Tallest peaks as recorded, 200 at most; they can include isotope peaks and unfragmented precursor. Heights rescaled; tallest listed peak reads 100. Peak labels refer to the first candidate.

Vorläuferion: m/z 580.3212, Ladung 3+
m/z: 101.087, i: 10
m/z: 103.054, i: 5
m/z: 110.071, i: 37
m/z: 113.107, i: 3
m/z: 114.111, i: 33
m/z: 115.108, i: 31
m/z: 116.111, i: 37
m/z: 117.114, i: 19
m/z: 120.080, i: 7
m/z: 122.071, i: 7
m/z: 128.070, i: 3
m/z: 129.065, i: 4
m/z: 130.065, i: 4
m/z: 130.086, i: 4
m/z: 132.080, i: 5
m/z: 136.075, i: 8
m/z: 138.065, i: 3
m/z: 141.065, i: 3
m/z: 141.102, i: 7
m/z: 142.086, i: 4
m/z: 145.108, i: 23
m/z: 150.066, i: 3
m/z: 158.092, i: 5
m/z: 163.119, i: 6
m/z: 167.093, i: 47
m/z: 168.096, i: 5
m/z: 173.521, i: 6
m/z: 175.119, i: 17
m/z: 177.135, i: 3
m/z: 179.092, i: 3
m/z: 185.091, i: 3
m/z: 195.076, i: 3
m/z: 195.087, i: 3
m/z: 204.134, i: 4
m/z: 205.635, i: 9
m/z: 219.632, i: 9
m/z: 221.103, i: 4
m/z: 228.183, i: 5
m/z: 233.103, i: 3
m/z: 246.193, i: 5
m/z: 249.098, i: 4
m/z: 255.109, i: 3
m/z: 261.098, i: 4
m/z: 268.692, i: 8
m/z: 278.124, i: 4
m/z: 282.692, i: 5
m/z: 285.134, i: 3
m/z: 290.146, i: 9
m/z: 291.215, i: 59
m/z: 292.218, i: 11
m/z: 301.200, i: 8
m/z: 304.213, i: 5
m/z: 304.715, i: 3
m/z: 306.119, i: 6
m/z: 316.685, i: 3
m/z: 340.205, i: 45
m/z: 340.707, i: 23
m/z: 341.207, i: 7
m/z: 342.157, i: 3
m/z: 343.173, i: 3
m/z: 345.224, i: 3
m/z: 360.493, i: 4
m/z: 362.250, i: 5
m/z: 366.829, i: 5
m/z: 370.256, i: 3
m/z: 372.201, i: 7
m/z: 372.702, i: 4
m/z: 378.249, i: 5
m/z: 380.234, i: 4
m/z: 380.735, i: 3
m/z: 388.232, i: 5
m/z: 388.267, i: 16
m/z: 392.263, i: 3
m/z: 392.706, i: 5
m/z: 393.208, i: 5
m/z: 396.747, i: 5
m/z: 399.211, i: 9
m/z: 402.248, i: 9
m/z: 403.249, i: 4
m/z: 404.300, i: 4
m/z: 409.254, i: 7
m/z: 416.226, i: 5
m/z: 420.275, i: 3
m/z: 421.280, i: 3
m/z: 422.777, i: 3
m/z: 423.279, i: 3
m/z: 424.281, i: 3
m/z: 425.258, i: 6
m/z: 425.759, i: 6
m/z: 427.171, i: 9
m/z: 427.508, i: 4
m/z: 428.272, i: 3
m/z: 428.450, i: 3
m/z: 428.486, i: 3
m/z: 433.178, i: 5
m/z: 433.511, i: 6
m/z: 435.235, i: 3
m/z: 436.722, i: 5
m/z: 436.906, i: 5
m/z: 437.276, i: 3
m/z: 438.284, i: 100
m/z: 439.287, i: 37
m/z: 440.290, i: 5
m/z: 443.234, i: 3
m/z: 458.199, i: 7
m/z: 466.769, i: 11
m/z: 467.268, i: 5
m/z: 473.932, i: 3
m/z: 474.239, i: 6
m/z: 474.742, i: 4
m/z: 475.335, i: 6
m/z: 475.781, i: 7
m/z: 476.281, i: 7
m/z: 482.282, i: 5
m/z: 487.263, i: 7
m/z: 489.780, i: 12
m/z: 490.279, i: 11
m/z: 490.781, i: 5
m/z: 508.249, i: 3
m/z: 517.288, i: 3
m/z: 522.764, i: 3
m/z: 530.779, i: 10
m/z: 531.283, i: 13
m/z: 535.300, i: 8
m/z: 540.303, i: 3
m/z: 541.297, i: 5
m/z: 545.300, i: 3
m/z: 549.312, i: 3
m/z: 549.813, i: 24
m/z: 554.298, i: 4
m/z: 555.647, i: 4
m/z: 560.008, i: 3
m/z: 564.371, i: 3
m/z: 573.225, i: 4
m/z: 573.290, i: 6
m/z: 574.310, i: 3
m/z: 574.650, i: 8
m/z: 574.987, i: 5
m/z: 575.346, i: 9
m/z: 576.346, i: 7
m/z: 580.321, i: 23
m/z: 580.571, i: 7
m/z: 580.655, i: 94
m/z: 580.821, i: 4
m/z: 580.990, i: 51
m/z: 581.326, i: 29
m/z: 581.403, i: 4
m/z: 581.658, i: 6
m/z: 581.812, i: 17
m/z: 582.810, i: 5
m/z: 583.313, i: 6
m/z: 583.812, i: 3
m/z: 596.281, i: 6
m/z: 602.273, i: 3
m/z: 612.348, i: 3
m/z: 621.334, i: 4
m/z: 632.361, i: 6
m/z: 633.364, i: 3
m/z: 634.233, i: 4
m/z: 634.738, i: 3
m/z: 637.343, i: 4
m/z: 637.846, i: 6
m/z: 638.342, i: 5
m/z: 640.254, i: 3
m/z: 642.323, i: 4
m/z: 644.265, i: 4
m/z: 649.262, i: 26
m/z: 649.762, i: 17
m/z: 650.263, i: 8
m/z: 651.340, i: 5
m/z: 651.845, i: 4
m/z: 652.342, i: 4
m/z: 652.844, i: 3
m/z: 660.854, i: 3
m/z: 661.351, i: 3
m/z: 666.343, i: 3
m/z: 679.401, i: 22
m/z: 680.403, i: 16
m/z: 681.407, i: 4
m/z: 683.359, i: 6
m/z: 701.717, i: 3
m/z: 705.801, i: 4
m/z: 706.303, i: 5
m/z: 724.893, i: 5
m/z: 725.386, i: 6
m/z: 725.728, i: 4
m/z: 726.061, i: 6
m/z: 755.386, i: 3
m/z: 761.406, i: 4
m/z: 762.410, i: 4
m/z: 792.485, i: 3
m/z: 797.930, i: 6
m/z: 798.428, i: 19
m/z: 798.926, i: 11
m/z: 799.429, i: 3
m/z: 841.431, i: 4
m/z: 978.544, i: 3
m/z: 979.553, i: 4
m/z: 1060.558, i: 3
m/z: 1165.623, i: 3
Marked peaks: 110.07 [imm(H)]; 114.11 [tag reporter]; 115.11 [tag reporter]; 116.11 [tag reporter]; 117.11 [tag reporter]; 120.08 [imm(F)]; 145.11 [tag ion]; 282.69 [b2++]; 291.22 [y1]; 292.22 [y1 M+1]; 316.69 [y3++]; 340.21 [b3++]; 340.71 [b3++ M+1]; 341.21 [b3++ M+2]; 372.20 [y4-H2O++]; 372.70 [y4-H2O++ M+1]; 388.23 [b4-NH3++]; 396.75 [b4++]; 420.28 [y2-H2O]; 425.26 [b5++]; 425.76 [b5++ M+1]; 436.72 [y5-H2O++]; 438.28 [y2]; 439.29 [y2 M+1]; 440.29 [y2 M+2]; 474.24 [y6++]; 474.74 [y6++ M+1]; 489.78 [b6++]; 490.28 [b6++ M+1]; 490.78 [b6++ M+2]; 530.78 [y7++]; 545.30 [b7-H2O++]; 554.30 [b7++]; 564.37 [b2]; 574.65 [p-NH3+++]; 574.99 [p-NH3+++ M+1]; 580.32 [p+++]; 632.36 [y3]; 633.36 [y3 M+1]; 651.34 [b8++]; 651.85 [b8++ M+1]; 652.34 [b8++ M+2]; 652.84 [b8++ M+3]; 679.40 [b3]; 680.40 [b3 M+1]; 681.41 [b3 M+2]; 761.41 [y4]; 792.49 [b4]; 978.54 [b6]; 979.55 [b6 M+1]; 1060.56 [y7]
Assignment: (itraq4)-FK(itraq4)DLGEEH(cam)FK(itraq4)
P(correct): 0.85
Alternative assignments: none
Mods: an iTRAQ 4-plex tag on the N-terminus, an iTRAQ 4-plex tag on K2, carbamidomethylation on H8 and an iTRAQ 4-plex tag on K10
Chemical formula: C72[13C]9H123N18[15N]3O21
Error: +0.1 ppm
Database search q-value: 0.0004
Source protein: Albumin (ALB, P02769)
Position in protein: 35-44

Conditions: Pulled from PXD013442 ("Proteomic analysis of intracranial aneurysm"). This sample is of Homo sapiens origin. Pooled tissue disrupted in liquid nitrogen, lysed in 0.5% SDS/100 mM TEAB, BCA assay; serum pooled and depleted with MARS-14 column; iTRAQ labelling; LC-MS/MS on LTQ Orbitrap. Experimental condition: material: brain vessel tissue; groups in itraq mix: control and three intracranial aneurysm subgroups (pooled). Digestion: trypsin. Instrument: LTQ Orbitrap, HCD.